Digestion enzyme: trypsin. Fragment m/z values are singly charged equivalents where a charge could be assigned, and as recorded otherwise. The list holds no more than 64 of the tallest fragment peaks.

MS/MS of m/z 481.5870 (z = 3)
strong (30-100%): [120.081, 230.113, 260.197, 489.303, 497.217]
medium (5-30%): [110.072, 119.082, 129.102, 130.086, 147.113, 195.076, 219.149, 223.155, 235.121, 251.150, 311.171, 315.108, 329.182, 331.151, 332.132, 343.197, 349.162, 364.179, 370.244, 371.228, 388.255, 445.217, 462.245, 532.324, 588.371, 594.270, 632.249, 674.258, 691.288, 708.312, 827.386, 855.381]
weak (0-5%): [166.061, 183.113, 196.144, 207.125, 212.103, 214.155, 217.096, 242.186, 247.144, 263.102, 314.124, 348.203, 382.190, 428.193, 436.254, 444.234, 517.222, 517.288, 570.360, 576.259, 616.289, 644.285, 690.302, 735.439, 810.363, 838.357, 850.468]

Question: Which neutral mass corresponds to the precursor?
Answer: 1441.739 Da. Working: subtract the proton mass 1.00728 from the m/z, then multiply by 3.

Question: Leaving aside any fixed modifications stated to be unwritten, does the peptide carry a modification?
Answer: Nope.

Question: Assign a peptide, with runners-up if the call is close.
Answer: NPHLMDFVTQIK
Probability: 99%

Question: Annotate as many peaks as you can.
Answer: [(110.072, "imm H"), (120.081, "imm F"), (129.102, "y1-H2O"), (130.086, "y1-NH3"), (147.113, "y1"), (195.076, "b2-NH3"), (212.103, "b2"), (219.149, "internal-FV-CO"), (223.155, "internal-HL-CO"), (230.113, "internal-TQ"), (242.186, "y2-H2O"), (247.144, "internal-FV"), (251.150, "internal-HL"), (260.197, "y2"), (263.102, "internal-DF"), (311.171, "internal-VTQ-H2O"), (329.182, "internal-VTQ"), (331.151, "b3-H2O"), (332.132, "b3-NH3"), (343.197, "internal-TQI"), (348.203, "internal-PHL"), (349.162, "b3"), (370.244, "y3-H2O"), (371.228, "y3-NH3"), (382.190, "internal-HLM"), (388.255, "y3"), (428.193, "b7++"), (444.234, "b4-H2O"), (445.217, "b4-NH3"), (462.245, "b4"), (489.303, "y4"), (497.217, "internal-HLMD"), (570.360, "y5-H2O"), (576.259, "b5-NH3"), (588.371, "y5"), (594.270, "internal-PHLMD"), (690.302, "b6-H2O"), (691.288, "b6-NH3"), (708.312, "b6"), (735.439, "y6"), (827.386, "a7"), (838.357, "b7-NH3"), (850.468, "y7"), (855.381, "b7")]